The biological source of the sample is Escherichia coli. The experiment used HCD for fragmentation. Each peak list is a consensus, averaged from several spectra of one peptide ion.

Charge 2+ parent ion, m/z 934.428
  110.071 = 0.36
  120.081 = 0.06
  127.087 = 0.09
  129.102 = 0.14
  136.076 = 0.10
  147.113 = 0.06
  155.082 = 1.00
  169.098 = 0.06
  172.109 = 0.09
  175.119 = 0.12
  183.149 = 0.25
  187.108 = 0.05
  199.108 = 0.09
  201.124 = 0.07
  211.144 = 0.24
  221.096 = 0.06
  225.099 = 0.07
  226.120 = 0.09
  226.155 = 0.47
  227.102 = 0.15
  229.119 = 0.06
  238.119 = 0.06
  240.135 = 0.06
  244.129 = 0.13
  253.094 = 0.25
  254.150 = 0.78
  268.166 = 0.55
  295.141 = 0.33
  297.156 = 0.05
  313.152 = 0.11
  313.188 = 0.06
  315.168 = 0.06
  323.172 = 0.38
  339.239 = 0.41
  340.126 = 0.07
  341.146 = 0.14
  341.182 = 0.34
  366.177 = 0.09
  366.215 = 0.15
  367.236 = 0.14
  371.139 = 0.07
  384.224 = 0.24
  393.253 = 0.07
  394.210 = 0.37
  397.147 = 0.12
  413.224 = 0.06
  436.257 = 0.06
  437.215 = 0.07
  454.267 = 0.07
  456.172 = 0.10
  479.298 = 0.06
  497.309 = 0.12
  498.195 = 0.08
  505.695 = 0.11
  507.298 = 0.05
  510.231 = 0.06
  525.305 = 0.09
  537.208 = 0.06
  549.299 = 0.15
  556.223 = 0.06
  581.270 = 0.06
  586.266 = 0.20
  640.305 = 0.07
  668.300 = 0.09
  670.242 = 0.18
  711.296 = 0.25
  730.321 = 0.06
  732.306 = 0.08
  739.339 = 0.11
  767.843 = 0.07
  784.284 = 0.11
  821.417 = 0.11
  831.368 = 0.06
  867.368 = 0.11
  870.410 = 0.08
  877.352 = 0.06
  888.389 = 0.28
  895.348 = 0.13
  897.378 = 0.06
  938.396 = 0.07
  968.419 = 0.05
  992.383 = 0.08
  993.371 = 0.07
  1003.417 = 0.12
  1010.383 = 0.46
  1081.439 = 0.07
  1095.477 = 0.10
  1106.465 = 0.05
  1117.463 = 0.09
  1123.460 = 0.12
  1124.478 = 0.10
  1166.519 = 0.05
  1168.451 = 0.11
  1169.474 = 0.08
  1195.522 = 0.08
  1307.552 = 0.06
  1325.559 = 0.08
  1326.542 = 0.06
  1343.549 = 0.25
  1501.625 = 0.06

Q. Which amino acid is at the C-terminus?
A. Methionine, M.

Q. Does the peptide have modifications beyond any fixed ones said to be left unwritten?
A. Yes, the peptide has deamidation on N10.

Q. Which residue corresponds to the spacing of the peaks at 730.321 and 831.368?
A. With a residue mass of 101.048, threonine (T) matches the gap of 101.047.

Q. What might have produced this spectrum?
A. IPGVSAPENN(deam)GTGSHDLAM
Confidence: very strong, 98%

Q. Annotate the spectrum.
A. imm H at 110.071; a2 at 183.149; b2 at 211.144; y2 at 221.096; GVS-18 internal at 226.120; GVS internal at 244.129; PGV internal at 254.150; b3 at 268.166; GVSA internal at 315.168; a4 at 339.239; SHD internal at 340.126; PEN internal at 341.146; PGVS internal at 341.182; HDL internal at 366.177; b4 at 367.236; GSHD internal at 397.147; b5-18 at 436.257; HDLA internal at 437.215; b5 at 454.267; PENN(deam) internal at 456.172; a6 at 497.309; b6-18 at 507.298; b6 at 525.305; y5 at 586.266; y7 at 730.321; b16^2 at 767.843; y8 at 831.368; y9 at 888.389; y10 at 1003.417; y11 at 1117.463; y13 at 1343.549; y15 at 1501.625